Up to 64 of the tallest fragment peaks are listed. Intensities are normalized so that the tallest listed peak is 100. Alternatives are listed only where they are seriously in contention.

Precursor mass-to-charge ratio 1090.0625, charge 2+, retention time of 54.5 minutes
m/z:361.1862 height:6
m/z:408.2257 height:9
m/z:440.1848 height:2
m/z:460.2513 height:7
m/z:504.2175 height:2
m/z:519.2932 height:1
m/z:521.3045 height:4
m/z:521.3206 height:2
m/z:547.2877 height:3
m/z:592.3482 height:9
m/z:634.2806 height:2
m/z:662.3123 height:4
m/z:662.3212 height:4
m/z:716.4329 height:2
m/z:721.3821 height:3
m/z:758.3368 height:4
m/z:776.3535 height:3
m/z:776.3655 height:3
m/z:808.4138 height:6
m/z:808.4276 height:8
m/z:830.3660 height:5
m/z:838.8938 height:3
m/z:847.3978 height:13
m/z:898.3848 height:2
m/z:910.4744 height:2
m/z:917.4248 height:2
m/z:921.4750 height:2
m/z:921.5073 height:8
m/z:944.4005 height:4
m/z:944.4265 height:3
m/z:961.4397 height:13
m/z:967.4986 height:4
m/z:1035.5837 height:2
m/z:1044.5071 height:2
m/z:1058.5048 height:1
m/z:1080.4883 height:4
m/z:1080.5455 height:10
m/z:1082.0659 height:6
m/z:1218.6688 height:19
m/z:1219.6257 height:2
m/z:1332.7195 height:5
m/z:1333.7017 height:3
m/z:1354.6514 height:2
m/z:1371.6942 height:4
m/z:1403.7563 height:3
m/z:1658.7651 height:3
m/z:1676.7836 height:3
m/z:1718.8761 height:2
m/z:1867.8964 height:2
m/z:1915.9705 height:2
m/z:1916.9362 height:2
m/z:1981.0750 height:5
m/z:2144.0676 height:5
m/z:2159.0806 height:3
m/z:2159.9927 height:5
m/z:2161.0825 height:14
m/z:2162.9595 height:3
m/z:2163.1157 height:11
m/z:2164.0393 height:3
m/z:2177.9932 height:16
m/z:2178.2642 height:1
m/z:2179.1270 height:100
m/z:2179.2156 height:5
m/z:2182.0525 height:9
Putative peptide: VFNVSDNANPSLISEAIFNK (confident, 99%)
Modified residues: none
Calculated mass: 2178.0957 Da
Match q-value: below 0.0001
Labelled peaks:
1218.6688	y11
961.4397	b9
847.3978	b8
408.2257	y3
592.3482	y5
921.5073	y8
460.2513	b4
808.4138	y7
361.1862	b3
1332.7195	y12
830.3660	b8-17
758.3368	b7-18
944.4005	b9-17
521.3045	y4
662.3123	b6
1371.6942	b13
776.3535	b7
1403.7563	y13
547.2877	b5
721.3821	y6
1354.6514	b13-17
1915.9705	y18-17
1058.5048	b10
519.2932	a5

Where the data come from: Sample origin: Chryseobacterium nematophagum. Digestion: trypsin. These spectra were measured on timsTOF HT.